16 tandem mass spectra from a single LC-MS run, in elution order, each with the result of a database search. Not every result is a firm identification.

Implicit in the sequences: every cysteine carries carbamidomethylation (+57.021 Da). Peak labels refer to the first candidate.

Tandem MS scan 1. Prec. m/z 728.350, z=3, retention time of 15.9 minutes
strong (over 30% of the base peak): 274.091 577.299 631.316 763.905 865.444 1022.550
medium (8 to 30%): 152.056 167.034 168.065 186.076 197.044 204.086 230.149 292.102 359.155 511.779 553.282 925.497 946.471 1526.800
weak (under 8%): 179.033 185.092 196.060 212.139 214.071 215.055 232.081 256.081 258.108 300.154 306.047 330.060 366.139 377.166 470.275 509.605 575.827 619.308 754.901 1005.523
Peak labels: none made
Putative peptide: unknown

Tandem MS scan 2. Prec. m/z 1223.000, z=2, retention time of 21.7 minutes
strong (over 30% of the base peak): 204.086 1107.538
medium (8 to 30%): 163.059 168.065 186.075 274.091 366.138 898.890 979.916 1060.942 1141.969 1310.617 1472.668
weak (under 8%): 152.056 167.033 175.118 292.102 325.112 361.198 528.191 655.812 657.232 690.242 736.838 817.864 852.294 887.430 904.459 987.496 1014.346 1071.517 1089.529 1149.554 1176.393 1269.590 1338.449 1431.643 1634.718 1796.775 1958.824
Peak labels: 175.118 is y1 +R | 361.198 is y2 +W | 168.065 is ox HexNAc-2H2O | 186.075 is ox HexNAc-H2O | 204.086 is ox HexNAc | 366.138 is ox HexHexNAc | 528.191 is ox Hex2HexNAc | 655.812 is Y2++ | 736.838 is Y3++ | 817.864 is Y4++ | 898.890 is Y5++ | 904.459 is Y0 | 1107.538 is Y1 | 1310.617 is Y2 | 1472.668 is Y3 | 1634.718 is Y4 | 1796.775 is Y5
Putative peptide: GASNLTWR plus an N-glycan near 1541 Da; its composition is open
Match probability: 0.90

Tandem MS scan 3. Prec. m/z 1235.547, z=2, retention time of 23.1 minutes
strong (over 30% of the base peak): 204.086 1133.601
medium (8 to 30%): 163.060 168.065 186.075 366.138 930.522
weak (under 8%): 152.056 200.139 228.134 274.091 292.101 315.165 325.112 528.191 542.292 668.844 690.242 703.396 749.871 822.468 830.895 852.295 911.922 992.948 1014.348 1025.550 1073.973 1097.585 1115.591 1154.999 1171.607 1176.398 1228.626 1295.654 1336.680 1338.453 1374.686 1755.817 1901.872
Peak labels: none made
Putative peptide: unassigned

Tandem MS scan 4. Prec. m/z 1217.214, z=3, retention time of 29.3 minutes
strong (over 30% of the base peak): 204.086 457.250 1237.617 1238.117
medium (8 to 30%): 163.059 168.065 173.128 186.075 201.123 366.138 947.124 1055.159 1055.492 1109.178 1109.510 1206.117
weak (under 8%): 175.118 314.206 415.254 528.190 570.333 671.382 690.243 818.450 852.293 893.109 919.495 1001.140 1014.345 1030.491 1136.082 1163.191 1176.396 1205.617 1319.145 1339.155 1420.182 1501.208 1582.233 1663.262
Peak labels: 175.118 is y1 +R | 457.250 is y4 +PAN | 570.333 is y5 +I | 671.382 is y6 +T | 818.450 is y7 +F | 919.495 is y8 +T | 201.123 is b2 +TV | 314.206 is b3 +L | 415.254 is b4 +T | 173.128 is a2 | 168.065 is ox HexNAc-2H2O | 186.075 is ox HexNAc-H2O | 204.086 is ox HexNAc | 366.138 is ox HexHexNAc | 528.190 is ox Hex2HexNAc | 893.109 is Y2+++ | 947.124 is Y3+++ | 1001.140 is Y4+++ | 1055.159 is Y5+++ | 1136.082 is Y0++ | 1237.617 is Y1++ | 1339.155 is Y2++ | 1420.182 is Y3++ | 1501.208 is Y4++ | 1582.233 is Y5++ | 1055.492 is Y5+++ M+1 | 1238.117 is Y1++ M+1
Putative peptide: TVLTPATNHM(+15.99)GN(+1378.48)VTFTIPANR
Match probability: 0.90
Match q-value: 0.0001
Order not fixed by the main ion series: T1-V2, P5-V13, P18-N20

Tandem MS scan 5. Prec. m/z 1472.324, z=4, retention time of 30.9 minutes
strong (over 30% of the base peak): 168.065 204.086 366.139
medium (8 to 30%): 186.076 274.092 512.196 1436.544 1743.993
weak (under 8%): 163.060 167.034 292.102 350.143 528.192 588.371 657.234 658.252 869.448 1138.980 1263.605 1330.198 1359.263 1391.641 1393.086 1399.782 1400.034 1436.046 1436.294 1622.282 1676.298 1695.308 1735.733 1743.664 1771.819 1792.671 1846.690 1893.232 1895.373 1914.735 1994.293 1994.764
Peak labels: none made
Putative peptide: none found

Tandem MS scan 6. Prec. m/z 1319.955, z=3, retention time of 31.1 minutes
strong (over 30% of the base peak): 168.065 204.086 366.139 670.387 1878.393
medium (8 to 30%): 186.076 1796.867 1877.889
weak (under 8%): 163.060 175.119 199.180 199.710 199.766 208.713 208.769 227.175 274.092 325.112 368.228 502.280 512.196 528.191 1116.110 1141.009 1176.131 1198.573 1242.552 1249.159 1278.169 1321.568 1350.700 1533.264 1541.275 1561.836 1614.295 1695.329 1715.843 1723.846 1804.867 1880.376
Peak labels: none made
Putative peptide: no confident match

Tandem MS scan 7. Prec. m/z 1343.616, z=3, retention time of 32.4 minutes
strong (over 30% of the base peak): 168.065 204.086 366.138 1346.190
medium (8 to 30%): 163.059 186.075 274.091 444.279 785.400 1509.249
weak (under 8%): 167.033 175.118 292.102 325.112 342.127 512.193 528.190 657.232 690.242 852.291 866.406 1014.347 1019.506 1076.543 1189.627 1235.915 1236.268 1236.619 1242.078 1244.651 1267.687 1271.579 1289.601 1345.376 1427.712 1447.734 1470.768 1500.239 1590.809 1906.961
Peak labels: 444.279 is y4 | 785.400 is y7 +PED | 866.406 is b9 | 1076.543 is b11 +PI | 1189.627 is b12 +L | 1590.809 is b16 | 168.065 is ox HexNAc-2H2O | 186.075 is ox HexNAc-H2O | 204.086 is ox HexNAc | 366.138 is ox HexHexNAc | 528.190 is ox Hex2HexNAc | 1019.506 is Y3+++ | 1244.651 is Y0++ | 1346.190 is Y1++ | 1447.734 is Y2++ | 342.127 is internal PED
Putative peptide: GNVISSHGNPILLNSSIPEDPSIK carrying about 1541 Da of N-glycan of unsettled composition
Match probability: 0.90

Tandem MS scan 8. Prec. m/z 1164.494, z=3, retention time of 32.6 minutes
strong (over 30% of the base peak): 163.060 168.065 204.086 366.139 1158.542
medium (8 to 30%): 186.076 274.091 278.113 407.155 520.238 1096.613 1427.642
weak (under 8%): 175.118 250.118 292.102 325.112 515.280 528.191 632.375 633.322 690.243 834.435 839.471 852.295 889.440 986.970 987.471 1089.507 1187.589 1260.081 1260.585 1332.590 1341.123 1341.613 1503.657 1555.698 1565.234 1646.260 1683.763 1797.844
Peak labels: 175.118 is y1 +R | 278.113 is b2 +NY | 407.155 is b3 +E | 520.238 is b4 +I | 633.322 is b5 +I | 889.440 is b7 +QQ | 250.118 is a2 | 168.065 is ox HexNAc-2H2O | 186.076 is ox HexNAc-H2O | 204.086 is ox HexNAc | 366.139 is ox HexHexNAc | 528.191 is ox Hex2HexNAc | 1158.542 is Y1++ | 1260.081 is Y2++ | 1260.585 is Y2++ M+1
Putative peptide: NYEIIQQPMSYDNLTQR plus an N-glycan near 1378 Da; its composition is open
Match probability: 0.90

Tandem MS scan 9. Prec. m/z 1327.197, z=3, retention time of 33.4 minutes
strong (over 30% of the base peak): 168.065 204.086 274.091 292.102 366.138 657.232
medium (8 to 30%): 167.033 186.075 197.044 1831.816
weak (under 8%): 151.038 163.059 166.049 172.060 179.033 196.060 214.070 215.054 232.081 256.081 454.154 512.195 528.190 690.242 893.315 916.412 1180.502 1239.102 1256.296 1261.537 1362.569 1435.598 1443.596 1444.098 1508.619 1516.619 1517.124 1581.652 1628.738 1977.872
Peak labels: none made
Putative peptide: none found

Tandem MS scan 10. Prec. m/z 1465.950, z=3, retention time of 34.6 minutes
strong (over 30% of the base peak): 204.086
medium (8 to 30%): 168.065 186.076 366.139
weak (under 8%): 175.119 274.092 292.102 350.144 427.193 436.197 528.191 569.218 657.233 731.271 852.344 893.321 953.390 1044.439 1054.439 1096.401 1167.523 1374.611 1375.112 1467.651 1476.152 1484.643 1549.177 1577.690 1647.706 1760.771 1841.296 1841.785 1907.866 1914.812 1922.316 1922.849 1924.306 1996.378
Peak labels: 175.119 is y1 +R | 436.197 is y3 +TC | 852.344 is y6 +CQQ | 953.390 is y7 +T | 1054.439 is y8 +T | 1167.523 is y9 +L | 1044.439 is b10 | 1467.651 is b13 +FLY | 168.065 is ox HexNAc-2H2O | 186.076 is ox HexNAc-H2O | 204.086 is ox HexNAc | 366.139 is ox HexHexNAc | 528.191 is ox Hex2HexNAc | 1374.611 is Y0++ | 1476.152 is Y1++ | 1549.177 is Y1+Fuc++ | 1577.690 is Y2++ | 427.193 is internal PNSQ | 1375.112 is Y0++ M+1
Putative peptide: DVGSCPNSQVFLYNLTTCQQTCR, glycosylated (about 1648 Da of glycan, composition uncertain)
Match probability: 0.90

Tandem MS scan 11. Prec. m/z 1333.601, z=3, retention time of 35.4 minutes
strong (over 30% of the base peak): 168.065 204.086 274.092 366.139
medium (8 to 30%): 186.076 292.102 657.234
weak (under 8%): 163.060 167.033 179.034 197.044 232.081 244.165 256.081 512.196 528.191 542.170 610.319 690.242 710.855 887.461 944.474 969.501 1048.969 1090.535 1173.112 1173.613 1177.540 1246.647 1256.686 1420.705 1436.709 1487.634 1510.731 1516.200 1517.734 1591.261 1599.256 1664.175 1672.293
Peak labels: none made
Putative peptide: no reliable match

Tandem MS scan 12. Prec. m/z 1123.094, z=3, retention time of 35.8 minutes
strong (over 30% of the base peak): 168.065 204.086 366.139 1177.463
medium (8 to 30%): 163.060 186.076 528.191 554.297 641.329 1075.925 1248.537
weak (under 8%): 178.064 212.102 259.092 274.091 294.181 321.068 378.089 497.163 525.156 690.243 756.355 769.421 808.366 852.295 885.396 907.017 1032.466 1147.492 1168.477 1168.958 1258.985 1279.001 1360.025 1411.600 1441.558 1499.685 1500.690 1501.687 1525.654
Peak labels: 294.181 is y2 +FK | 554.297 is y4 +PY | 641.329 is y5 +S | 756.355 is y6 +D | 885.396 is y7 +E | 1032.466 is y8 +F | 1147.492 is y9 +D | 1248.537 is y10 +T | 1411.600 is y11 +Y | 1525.654 is y12 +N | 321.068 is b2 +CC | 378.089 is b3 +G | 525.156 is b4 +F | 497.163 is a4 | 168.065 is ox HexNAc-2H2O | 186.076 is ox HexNAc-H2O | 204.086 is ox HexNAc | 366.139 is ox HexHexNAc | 528.191 is ox Hex2HexNAc | 907.017 is Y3+++ | 1075.925 is Y0++ | 1177.463 is Y1++ | 1279.001 is Y2++ | 1360.025 is Y3++
Putative peptide: CCGFTNYTDFEDSPYFK, glycosylated (about 1216 Da of glycan, composition uncertain)
Match probability: 0.90

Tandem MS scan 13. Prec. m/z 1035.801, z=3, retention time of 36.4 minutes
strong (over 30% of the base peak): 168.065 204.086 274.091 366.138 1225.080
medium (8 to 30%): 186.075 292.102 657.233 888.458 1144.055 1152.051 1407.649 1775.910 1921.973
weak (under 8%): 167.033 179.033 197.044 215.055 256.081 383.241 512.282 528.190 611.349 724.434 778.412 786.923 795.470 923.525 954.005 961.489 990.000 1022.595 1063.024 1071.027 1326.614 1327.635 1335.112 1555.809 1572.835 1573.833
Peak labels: 383.241 is y3 +HVK | 512.282 is y4 +E | 611.349 is y5 +V | 724.434 is y6 +L | 795.470 is y7 +A | 923.525 is y8 +Q | 1022.595 is y9 +V | 168.065 is ox HexNAc-2H2O | 186.075 is ox HexNAc-H2O | 204.086 is ox HexNAc | 274.091 is ox NeuAc-H2O | 292.102 is ox NeuAc | 366.138 is ox HexHexNAc | 528.190 is ox Hex2HexNAc | 657.233 is ox HexHexNAcNeuAc | 786.923 is Y0++ | 888.458 is Y1++ | 961.489 is Y1+Fuc++ | 990.000 is Y2++ | 1063.024 is Y2+Fuc++ | 1071.027 is Y3++ | 1152.051 is Y4++ | 1572.835 is Y0 | 1775.910 is Y1 | 1921.973 is Y1+Fuc | 1573.833 is Y0 M+1
Putative peptide: TN(+1532.55)STFVQALVEHVK
Match probability: 0.90
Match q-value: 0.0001
Order not fixed by the main ion series: T1-F5, H12-K14

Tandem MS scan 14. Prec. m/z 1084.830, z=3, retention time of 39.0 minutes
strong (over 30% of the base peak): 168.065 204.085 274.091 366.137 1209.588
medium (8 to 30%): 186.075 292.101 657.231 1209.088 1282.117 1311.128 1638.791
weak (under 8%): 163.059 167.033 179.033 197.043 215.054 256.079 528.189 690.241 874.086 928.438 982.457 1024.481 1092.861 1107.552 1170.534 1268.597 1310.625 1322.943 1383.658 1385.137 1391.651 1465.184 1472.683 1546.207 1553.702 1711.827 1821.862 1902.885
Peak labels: none made
Putative peptide: no confident match

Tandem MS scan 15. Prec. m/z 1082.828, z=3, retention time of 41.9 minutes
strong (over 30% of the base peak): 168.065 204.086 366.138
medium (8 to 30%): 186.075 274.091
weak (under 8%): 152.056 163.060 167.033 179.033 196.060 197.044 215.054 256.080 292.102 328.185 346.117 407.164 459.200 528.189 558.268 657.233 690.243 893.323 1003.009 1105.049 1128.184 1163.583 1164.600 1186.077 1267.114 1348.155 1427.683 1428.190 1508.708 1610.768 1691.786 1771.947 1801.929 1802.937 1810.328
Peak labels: none made
Putative peptide: no reliable match

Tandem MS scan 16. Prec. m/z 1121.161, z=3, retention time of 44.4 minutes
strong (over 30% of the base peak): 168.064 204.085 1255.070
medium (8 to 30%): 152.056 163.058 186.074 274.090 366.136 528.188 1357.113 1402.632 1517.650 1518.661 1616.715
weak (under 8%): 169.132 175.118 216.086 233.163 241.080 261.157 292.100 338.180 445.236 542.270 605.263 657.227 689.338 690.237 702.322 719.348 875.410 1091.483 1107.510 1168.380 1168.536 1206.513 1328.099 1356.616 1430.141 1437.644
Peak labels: 175.118 is y1 +R | 338.180 is y2 +Y | 542.270 is y4 +GF | 689.338 is y5 +F | 875.410 is y6 +W | 1091.483 is y8 +SE | 1206.513 is y9 +D | 1402.632 is y11 +PV | 1517.650 is y12 +D | 1616.715 is y13 +V | 261.157 is b2 +FL | 233.163 is a2 | 168.064 is ox HexNAc-2H2O | 186.074 is ox HexNAc-H2O | 204.085 is ox HexNAc | 366.136 is ox HexHexNAc | 528.188 is ox Hex2HexNAc | 1255.070 is Y1++ | 1356.616 is Y2++ | 1437.644 is Y3++ | 1518.661 is Y4++ | 1357.113 is Y2++ M+1
Putative peptide: FLNDSIVDPVDSEWFGFYR plus an N-glycan near 1054 Da; its composition is open, taking the precursor as the M+1 isotope peak
Match probability: 0.90

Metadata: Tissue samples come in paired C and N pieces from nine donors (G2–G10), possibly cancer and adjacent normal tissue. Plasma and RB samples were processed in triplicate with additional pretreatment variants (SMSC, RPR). The digestion used trypsin. The data were collected using HCD fragmentation.